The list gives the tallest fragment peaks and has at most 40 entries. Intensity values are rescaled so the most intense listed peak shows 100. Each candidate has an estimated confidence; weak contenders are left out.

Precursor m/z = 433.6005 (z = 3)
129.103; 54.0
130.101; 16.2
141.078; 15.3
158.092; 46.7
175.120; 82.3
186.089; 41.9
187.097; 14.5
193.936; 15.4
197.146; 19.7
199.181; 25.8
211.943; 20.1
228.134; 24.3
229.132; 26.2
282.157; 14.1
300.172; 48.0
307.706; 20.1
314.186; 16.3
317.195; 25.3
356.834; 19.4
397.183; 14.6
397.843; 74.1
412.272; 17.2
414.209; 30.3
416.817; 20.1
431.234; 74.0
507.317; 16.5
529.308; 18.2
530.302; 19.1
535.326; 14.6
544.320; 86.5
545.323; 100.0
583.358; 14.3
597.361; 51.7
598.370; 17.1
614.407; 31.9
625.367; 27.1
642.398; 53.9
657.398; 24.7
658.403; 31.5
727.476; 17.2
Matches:
* SKKGQIIINAAR, 99%
PTMs: none
Theoretical neutral mass: 1297.7830 Da
Mass error: -2.6 ppm
Matched intensity: 44%
Species: Corynebacterium glutamicum
Precursor neutral mass: 1297.780 Da
Peaks accounted for: {"y1-NH3": 158.092, "y1": 175.120, "internal IN": 228.134, "y2-NH3": 229.132, "y3-NH3": 300.172, "y3": 317.195, "y4-NH3": 414.209, "y4": 431.234, "b5": 529.308, "y5": 544.320, "b6-NH3": 625.367, "b6": 642.398, "y6": 657.398}

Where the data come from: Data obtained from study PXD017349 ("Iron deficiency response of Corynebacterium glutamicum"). The sample material stems from Corynebacterium glutamicum ATCC 13032. Experimental condition: strain: ATCC 13032; genotype: wild type; material: cells; medium: glucose minimal medium; time: late exponential phase; treatment: regular iron; dose: 36 µM iron. Digestion enzyme: trypsin. Run on TripleTOF 6600.